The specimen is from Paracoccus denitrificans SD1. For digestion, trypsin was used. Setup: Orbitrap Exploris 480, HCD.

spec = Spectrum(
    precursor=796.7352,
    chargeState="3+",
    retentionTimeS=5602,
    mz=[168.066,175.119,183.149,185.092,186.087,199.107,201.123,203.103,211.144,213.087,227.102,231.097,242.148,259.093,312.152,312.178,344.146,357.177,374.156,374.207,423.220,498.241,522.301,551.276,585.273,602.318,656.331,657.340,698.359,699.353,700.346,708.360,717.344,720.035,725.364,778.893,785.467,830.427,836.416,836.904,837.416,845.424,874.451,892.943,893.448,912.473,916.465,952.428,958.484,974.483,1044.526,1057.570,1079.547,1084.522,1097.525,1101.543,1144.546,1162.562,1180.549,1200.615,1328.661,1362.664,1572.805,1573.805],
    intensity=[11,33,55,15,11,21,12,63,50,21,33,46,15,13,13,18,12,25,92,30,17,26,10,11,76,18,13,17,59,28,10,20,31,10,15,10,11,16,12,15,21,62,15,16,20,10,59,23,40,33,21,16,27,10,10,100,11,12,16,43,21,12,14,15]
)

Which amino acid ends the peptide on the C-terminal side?
R (arginine).

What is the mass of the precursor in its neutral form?
Take the m/z, subtract 1.00728, multiply what remains by 3, and you get 2387.184 Da.

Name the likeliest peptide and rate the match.
TEPLYLDDLQVGQAFLSGEHR
Confidence: 99%

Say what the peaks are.
  175.12 y1
  312.18 y2
  498.24 y4
  585.27 y5
  698.36 y6
  845.42 y7
  423.22 y7²⁺
  916.47 y8
  1044.53 y9
  1101.54 y10
  551.28 y10²⁺
  1200.62 y11
  1328.66 y12
  778.89 y14²⁺
  836.42 y15²⁺
  892.94 y16²⁺
  974.48 y17²⁺
  1079.55 y19²⁺
  720.04 y19³⁺
  231.10 b2
  1084.52 y10-NH3
  656.33 y12-NH3²⁺
  213.09 b2-H2O
  203.10 a2
  183.15 int. PL-CO
  186.09 int. GQ
  199.11 int. EP-CO
  201.12 int. LS
  211.14 int. PL
  227.10 int. EP
  242.15 int. LQ
  344.15 int. LDD
  357.18 int. DLQ
  374.21 int. PLY
  602.32 int. PLYLD
  717.34 int. PLYLDD
  893.45 y16²⁺ M+1